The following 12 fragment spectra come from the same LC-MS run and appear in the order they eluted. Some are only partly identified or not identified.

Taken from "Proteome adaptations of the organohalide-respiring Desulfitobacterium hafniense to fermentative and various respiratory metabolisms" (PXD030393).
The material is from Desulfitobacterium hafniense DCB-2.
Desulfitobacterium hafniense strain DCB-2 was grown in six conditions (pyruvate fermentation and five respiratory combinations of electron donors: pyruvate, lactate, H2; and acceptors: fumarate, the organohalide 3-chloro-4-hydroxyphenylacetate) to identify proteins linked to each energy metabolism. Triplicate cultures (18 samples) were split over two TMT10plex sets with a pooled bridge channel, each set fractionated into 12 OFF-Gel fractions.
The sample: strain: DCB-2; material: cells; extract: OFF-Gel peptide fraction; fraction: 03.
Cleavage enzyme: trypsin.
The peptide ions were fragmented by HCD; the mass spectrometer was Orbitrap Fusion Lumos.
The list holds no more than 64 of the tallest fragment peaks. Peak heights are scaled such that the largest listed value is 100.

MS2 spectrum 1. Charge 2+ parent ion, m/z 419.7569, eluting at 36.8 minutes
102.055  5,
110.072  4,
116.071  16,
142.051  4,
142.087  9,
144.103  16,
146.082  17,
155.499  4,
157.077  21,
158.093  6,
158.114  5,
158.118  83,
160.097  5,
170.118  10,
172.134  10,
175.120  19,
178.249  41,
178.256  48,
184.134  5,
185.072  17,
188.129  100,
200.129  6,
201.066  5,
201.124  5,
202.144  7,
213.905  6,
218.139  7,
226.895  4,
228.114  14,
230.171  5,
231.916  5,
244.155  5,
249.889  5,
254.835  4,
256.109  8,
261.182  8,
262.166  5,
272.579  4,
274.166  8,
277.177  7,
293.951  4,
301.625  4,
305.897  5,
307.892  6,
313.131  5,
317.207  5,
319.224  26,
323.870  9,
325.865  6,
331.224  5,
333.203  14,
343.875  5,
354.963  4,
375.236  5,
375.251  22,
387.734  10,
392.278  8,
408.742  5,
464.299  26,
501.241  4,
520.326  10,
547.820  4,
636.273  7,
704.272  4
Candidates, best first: no confident match

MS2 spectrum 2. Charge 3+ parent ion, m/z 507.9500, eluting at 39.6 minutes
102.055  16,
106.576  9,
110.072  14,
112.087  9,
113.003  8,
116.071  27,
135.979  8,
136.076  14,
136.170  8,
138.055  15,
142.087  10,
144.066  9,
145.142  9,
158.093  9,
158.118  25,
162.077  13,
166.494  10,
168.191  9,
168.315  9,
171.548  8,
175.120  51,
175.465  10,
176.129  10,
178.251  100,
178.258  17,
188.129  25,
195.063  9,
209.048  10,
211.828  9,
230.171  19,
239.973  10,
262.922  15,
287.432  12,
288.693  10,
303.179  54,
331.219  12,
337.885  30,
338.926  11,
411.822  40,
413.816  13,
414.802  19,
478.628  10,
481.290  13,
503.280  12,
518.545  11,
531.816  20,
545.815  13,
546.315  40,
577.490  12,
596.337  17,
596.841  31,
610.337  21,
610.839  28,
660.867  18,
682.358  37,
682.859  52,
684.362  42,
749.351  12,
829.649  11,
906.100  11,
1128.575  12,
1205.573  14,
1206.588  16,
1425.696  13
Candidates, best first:
1. (tmt)-TGESK(tmt)EEQR - very likely, 85%
Error: +5.3 ppm
What each peak is:
mz,ion
303.179,y2
175.120,y1
610.839,b7²⁺ M+1
610.337,b7²⁺
230.171,whole tag
102.055,Imm-E
545.815,b6²⁺
481.290,b5²⁺
331.219,b1
503.280,y6²⁺
158.093,y1-NH3
112.087,Imm-R-NH3

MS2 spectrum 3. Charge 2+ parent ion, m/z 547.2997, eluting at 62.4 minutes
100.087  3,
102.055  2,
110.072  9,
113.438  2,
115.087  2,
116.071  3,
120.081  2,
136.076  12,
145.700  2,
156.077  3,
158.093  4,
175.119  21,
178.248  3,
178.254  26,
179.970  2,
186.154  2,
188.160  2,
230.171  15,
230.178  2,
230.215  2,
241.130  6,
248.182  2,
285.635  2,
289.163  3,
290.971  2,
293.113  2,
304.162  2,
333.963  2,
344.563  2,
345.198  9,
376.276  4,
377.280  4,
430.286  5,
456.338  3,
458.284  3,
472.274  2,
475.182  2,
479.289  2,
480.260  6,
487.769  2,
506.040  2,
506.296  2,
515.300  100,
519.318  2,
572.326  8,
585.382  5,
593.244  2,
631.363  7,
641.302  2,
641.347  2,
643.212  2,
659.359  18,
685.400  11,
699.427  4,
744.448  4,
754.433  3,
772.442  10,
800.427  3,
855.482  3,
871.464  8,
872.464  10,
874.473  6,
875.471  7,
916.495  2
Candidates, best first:
1. (tmt)-DINSLM(ox)R - very likely, 85%
Error: +4.4 ppm
What each peak is:
mz,ion
515.300,p-CH4SO²⁺
175.119,y1
659.359,b4
230.171,whole tag
685.400,y6-CH4SO
772.442,b5
345.198,b1
572.326,b3
631.363,a4
430.286,a2
744.448,a5
158.093,y1-NH3
855.482,b6-CH4SO
458.284,b2
754.433,b5-H2O
641.347,b4-H2O

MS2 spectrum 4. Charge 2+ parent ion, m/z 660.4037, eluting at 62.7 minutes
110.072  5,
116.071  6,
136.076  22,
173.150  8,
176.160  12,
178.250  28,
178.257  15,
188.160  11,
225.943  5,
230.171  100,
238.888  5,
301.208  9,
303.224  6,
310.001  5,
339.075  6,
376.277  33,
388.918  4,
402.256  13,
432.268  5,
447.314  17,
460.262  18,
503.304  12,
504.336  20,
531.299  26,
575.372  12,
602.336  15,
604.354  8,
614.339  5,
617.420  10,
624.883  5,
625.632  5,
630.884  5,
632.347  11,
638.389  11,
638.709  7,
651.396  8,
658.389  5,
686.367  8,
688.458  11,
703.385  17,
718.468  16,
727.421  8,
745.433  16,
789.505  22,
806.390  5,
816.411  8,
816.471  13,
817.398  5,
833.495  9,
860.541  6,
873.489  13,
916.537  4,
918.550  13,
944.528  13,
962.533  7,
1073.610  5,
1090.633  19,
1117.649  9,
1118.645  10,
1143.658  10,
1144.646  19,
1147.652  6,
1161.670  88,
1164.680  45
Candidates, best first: no reliable match

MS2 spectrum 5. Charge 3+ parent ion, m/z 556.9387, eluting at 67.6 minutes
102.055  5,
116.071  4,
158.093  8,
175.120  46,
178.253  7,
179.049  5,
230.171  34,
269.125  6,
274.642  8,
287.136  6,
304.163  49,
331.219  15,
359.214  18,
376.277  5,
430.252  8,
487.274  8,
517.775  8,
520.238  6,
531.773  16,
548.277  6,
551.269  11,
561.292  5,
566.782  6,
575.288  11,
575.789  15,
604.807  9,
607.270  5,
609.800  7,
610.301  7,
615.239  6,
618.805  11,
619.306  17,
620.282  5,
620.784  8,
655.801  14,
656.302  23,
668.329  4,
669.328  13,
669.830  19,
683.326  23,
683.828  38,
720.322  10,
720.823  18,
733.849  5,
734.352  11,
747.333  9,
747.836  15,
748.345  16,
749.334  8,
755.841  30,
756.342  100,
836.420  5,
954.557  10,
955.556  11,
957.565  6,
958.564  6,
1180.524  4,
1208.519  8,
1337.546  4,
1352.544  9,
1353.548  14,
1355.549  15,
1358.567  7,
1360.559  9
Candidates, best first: unassigned

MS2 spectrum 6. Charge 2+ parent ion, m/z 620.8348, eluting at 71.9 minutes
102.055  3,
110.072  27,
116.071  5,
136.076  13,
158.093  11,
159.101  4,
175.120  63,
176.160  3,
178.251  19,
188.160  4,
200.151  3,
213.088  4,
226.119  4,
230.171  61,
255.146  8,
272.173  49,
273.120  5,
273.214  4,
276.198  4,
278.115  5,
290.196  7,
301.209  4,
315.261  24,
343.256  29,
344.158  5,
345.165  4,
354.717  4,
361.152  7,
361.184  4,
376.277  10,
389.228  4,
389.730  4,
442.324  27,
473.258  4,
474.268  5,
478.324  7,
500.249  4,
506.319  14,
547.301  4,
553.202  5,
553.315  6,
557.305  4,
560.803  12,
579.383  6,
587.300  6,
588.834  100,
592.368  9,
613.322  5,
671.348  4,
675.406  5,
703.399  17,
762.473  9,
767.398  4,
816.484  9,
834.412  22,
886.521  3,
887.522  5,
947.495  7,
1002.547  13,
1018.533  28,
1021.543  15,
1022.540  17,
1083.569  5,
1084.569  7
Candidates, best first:
1. (tmt)-IYNM(ox)IADR - likely, 75%
What each peak is:
mz,ion
588.834,p-CH4SO²⁺
175.120,y1
230.171,whole tag
343.256,b1
315.261,a1
834.412,y7-CH4SO
703.399,b4-CH4SO
506.319,b2
136.076,Imm-Y
1002.547,b7-CH4SO
158.093,y1-NH3
592.368,a3
816.484,b5-CH4SO
478.324,a2
887.522,b6-CH4SO
344.158,y3-NH3
273.120,y2-NH3
474.268,y4
671.348,y6-CH4SO
767.398,b4
557.305,y5-CH4SO
361.184,y3

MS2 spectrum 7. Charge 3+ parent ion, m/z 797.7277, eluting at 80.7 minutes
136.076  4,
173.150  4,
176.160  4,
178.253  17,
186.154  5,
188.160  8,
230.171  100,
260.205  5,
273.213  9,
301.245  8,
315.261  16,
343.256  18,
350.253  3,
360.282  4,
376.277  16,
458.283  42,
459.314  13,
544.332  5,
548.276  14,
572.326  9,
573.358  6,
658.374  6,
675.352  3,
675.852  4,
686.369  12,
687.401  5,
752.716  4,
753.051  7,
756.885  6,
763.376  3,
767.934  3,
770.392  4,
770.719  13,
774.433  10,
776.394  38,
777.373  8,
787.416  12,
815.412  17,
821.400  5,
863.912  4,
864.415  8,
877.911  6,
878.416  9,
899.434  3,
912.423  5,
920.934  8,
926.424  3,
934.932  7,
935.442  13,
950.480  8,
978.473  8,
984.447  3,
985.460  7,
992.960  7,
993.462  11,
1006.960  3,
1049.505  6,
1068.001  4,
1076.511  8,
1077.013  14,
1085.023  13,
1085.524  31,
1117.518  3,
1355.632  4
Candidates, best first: unknown

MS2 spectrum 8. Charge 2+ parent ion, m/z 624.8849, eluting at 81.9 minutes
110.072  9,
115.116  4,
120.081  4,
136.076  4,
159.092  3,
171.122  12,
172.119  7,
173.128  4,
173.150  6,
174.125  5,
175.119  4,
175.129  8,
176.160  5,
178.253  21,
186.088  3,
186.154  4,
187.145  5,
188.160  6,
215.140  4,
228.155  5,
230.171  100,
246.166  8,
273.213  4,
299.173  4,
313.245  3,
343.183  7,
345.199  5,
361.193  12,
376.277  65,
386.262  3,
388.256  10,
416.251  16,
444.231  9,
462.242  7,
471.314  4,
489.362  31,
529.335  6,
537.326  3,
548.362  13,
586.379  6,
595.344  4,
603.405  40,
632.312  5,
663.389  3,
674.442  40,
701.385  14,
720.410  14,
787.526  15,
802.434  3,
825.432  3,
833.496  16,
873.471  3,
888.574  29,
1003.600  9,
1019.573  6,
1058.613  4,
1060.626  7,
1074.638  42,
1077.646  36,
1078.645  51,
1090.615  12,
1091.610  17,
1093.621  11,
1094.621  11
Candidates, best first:
1. (tmt)-SIGVDTAK(tmt) - long shot, 25%
What each peak is:
mz,ion
230.171,whole tag
376.277,y1
548.362,y3
586.379,b4
663.389,y4

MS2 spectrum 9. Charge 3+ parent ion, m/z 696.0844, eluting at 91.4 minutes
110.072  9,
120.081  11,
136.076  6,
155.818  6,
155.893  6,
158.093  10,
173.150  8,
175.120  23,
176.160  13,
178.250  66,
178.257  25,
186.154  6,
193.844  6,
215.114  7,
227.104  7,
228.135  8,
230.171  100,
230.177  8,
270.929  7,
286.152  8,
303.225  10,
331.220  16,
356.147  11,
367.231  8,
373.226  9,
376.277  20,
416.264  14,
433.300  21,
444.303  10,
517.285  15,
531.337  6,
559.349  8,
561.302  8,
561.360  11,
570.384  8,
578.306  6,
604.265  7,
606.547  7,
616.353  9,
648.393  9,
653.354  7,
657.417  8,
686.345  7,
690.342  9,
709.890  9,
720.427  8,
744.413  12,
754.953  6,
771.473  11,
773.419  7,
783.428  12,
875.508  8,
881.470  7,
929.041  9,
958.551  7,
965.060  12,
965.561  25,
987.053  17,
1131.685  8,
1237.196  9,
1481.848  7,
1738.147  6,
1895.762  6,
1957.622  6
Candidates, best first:
1. (tmt)-TGEVQLVK(tmt)VEELAGR - near certain, 98%
Error: +5.5 ppm
What each peak is:
mz,ion
230.171,whole tag
175.120,y1
331.220,b1
517.285,b3
416.264,y4
744.413,b5
771.473,b10²⁺
303.225,a1
158.093,y1-NH3
616.353,b4
657.417,b8²⁺
286.152,y3-NH3
773.419,y7
215.114,y2-NH3

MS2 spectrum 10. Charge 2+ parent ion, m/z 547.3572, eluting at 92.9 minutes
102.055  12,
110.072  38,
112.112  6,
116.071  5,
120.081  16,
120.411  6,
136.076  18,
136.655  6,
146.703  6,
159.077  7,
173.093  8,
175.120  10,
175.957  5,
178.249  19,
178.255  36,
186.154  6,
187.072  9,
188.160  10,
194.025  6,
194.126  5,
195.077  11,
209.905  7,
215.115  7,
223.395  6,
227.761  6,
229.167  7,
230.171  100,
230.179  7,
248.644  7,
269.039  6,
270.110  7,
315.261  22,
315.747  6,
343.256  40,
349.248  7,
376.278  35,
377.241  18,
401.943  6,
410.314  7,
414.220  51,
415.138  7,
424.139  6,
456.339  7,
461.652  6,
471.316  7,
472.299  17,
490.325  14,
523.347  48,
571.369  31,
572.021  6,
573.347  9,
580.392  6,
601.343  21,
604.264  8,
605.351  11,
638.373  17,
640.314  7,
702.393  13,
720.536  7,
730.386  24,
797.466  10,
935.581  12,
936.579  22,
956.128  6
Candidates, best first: unassigned

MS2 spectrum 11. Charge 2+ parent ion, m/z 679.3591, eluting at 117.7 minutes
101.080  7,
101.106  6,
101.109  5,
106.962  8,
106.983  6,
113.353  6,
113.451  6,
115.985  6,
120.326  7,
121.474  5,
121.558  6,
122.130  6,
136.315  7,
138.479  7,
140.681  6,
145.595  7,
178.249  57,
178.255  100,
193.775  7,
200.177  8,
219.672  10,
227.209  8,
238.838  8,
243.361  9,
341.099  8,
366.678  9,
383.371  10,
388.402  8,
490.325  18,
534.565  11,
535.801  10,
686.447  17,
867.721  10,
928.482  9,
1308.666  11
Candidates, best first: no confident match

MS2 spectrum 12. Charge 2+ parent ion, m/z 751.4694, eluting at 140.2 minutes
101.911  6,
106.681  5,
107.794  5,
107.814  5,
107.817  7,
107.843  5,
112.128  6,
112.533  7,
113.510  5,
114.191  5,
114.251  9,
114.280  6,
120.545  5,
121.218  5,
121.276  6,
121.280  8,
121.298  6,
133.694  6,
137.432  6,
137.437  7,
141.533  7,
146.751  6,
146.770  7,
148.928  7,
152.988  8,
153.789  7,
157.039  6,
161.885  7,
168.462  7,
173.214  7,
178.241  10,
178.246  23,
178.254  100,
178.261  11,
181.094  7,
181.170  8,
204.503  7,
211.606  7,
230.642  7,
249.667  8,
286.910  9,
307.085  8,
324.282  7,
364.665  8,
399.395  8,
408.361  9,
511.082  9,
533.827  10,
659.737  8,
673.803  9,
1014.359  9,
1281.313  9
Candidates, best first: none found